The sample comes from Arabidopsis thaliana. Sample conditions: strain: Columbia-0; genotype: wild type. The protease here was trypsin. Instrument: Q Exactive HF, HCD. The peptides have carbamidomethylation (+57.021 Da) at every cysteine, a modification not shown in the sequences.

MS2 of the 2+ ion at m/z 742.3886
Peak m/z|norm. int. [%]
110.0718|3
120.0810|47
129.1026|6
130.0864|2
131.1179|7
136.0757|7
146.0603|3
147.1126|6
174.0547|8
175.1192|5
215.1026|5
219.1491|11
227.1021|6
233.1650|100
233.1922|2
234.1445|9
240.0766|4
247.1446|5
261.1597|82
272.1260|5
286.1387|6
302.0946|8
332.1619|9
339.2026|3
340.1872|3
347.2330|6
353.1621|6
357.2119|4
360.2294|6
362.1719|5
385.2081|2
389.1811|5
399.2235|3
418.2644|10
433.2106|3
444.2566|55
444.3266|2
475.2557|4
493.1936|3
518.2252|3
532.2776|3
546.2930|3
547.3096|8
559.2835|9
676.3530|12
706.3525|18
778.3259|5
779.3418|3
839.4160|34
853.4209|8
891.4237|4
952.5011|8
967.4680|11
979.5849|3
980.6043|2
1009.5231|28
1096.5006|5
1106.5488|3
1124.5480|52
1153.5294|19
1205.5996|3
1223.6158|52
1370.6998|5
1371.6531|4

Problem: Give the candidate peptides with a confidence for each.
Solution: {"LFVN[+0.9840]GLYEEALSK": "99%"}

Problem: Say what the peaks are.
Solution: 120.0810 = imm(F), 129.1026 = y1-H2O, 130.0864 = y1-NH3, 136.0757 = imm(Y), 147.1126 = y1, 215.1026 = internal VN[+0.9840], 219.1491 = internal FV-CO, 233.1650 = a2, 234.1445 = y2, 247.1446 = internal FV, 261.1597 = b2, 272.1260 = internal VN[+0.9840]G, 286.1387 = internal N[+0.9840]GL, 347.2330 = y3, 360.2294 = b3, 362.1719 = internal FVN[+0.9840], 385.2081 = internal VN[+0.9840]GL, 418.2644 = y4, 475.2557 = b4, 493.1936 = internal YEEA, 532.2776 = b5, 547.3096 = y5, 676.3530 = y6, 839.4160 = y7, 952.5011 = y8, 1009.5231 = y9, 1124.5480 = y10, 1205.5996 = y11-H2O, 1223.6158 = y11